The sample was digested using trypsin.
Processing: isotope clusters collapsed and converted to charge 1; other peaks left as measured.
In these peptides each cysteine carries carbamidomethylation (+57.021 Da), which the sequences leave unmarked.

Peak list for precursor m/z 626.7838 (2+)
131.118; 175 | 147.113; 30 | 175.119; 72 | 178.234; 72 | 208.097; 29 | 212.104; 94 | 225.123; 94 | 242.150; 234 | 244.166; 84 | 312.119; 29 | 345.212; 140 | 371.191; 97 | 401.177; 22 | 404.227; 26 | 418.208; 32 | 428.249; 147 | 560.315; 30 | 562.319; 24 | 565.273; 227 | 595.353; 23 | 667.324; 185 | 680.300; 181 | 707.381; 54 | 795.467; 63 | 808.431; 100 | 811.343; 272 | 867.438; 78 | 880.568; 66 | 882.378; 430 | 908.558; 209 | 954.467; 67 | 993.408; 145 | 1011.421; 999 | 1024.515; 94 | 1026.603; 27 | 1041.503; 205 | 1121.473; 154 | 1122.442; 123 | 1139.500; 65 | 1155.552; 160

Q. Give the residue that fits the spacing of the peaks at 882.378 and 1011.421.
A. The difference is 129.043, which corresponds to glutamate (E), residue mass 129.043.

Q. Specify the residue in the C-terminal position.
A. Arginine (R)

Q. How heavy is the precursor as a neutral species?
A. Evaluating 2 × (m/z − 1.00728) gives 1251.553 Da.

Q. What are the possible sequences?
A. LQEAMDFNER
Assignment confidence: almost certain

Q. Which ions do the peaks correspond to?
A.
175.119: y1
225.123: b2-NH3
242.150: b2
371.191: b3
401.177: y3-NH3
418.208: y3
565.273: y4
680.300: y5
811.343: y6
882.378: y7
993.408: y8-H2O
1011.421: y8
1121.473: y9-H2O

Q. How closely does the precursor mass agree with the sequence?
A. Theory gives m/z 626.7850; the error is then -1.9 ppm.